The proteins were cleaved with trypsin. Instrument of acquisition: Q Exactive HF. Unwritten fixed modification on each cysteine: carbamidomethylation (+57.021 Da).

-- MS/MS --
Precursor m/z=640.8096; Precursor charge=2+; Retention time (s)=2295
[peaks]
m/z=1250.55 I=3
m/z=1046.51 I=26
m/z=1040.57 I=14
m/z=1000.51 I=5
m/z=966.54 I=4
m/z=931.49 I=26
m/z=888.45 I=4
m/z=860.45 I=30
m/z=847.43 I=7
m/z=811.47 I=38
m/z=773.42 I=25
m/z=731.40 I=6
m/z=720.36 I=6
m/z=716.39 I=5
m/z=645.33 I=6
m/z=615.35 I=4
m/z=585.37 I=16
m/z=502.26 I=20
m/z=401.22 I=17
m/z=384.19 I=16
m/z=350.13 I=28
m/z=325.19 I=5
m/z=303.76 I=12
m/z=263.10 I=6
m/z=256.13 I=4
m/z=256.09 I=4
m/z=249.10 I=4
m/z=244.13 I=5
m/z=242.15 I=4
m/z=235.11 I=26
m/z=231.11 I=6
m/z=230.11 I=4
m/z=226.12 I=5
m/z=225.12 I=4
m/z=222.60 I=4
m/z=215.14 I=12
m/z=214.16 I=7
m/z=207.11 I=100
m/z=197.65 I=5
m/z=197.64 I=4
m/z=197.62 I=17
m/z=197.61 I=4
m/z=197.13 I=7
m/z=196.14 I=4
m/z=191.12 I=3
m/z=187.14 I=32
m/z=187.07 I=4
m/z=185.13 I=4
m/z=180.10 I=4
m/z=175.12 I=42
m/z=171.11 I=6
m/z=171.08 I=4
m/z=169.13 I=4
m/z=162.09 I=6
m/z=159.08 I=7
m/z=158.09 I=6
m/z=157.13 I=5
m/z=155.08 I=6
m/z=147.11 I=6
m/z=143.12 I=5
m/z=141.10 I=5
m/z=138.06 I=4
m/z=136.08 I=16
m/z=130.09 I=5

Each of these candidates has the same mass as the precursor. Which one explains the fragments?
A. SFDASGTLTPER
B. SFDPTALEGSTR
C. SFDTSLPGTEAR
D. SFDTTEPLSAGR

Option A: SFDASGTLTPER. Matches (b and y ions) = 11 for A, 5 for B, 5 for C and 5 for D.

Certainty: high, 99%
Fragment matches:
m/z 158.09: y1-NH3+
m/z 159.08: internal-AS
m/z 175.12: y1+
m/z 187.07: internal-DA
m/z 187.14: internal-TL-CO
m/z 197.13: internal-TL-H2O
m/z 207.11: a2+
m/z 215.14: internal-TL
m/z 235.11: b2+
m/z 263.10: internal-FD
m/z 350.13: b3+
m/z 384.19: y3-NH3+
m/z 401.22: y3+
m/z 502.26: y4+
m/z 615.35: y5+
m/z 716.39: y6+
m/z 773.42: y7+
m/z 860.45: y8+
m/z 931.49: y9+
m/z 1046.51: y10+